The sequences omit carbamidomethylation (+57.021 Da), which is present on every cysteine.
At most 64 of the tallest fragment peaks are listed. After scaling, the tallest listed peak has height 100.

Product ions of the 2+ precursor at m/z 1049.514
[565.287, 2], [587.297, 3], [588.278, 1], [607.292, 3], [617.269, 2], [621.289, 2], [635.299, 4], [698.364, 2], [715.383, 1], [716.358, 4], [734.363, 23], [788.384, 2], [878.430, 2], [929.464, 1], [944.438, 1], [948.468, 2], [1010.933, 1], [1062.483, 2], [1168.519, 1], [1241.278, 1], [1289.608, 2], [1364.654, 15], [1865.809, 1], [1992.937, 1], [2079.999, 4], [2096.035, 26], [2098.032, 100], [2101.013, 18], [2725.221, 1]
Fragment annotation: 565.287: y5; 1168.519: y10; 1364.654: y12; 635.299: b5; 734.363: b6; 716.358: b6-H2O
Interpretation: ITEQYVPVDNTCIFDGVK (60%); something unlisted (40%)
Measured neutral mass: 2097.013 Da

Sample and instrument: Species: Periconia digitata. Sample details: strain: Y3 (CNCM I-4278); material: mycelium. The proteins were cleaved with trypsin. Instrument | timsTOF Pro.